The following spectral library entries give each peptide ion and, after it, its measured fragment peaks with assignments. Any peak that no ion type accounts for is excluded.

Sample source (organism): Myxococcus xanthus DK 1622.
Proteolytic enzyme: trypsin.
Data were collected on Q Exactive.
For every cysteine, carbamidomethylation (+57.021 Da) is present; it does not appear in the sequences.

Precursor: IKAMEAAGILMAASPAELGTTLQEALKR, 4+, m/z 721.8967
'203.085': 73 = internal AM / '217.137': 161 = internal LM-CO / '245.134': 75 = internal LM / '298.140': 263 = internal PAE / '411.224': 72 = internal PAEL / '509.624': 74 = y14^3 / '615.361': 76 = y11^2 / '744.434': 177 = y6 / '754.922': 74 = y14-H2O^2 / '755.422': 146 = y14-NH3^2 /
'763.932': 1000 = y14^2 / '772.400': 446 = b8 / '807.448': 424 = y15^2 / '842.967': 394 = y16^2 / '878.483': 399 = y17^2 / '885.487': 684 = b9 / '944.006': 270 = y18^2 / '958.570': 146 = y8 / '998.572': 440 = b10 / '1000.541': 224 = y19^2 /
'1059.614': 80 = y9 / '1116.640': 567 = y10
Probability correct: 99%